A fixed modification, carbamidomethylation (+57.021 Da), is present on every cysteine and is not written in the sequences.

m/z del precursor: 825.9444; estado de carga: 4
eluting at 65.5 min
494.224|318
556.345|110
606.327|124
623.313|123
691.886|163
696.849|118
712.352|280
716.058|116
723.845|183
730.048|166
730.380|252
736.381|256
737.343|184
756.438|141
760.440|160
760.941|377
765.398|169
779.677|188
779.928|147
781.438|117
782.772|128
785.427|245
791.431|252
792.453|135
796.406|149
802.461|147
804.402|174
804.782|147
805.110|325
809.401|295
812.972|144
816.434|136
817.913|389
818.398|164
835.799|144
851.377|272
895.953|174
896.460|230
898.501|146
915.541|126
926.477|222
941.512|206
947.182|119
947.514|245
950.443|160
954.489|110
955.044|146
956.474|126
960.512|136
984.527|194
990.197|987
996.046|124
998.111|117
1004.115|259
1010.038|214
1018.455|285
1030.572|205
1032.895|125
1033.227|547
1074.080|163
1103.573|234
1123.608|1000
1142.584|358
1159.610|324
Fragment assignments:
mz,ion
990.197,b26+++
947.514,b25+++ 13C
896.460,y15++ 13C
895.953,y15++
691.886,b12++
955.044,b17++
792.453,b21+++
956.474,b8
1032.895,b27+++
947.182,b25+++
696.849,y11++
716.058,y18+++
Candidate sequences:
1) (+42.01)-TISTPEREAKKVKIAVDRNPVETSFEKW, probability 0.90
Modifications: acetylation on the N-terminus
Molecular formula: C147H238N40O46
Calculated mass: 3299.7514 Da
Backbone bonds with an ion: 9 of 27
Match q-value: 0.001
From protein: Photosystem I P700 chlorophyll a apoprotein A1 (psaA, P12154)
Position in protein: 2-29
Protein's organism: Chlamydomonas reinhardtii
Measured neutral mass: 3299.748 Da

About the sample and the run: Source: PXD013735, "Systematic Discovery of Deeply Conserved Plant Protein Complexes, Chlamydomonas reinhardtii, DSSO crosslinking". Sample organism: Chlamydomonas reinhardtii. Co-fractionation and crosslinking mass spectrometry to discover conserved protein complexes in Chlamydomonas reinhardtii. A native cell extract was separated by size exclusion chromatography. Each fraction was crosslinked with DSSO and digested with trypsin or chymotrypsin, and each digest was run twice. Conditions of this sample: run type: fraction series; strain: UTEX 90; material: whole-cell native extract; treatment: DSSO crosslinking (0.5 mM, 1 hour); extract: size exclusion chromatography fraction of native extract; fraction: SEC fraction 6. Digestion: chymotrypsin. The fragmentation method was CID, and the measurements were made on Orbitrap Fusion Lumos.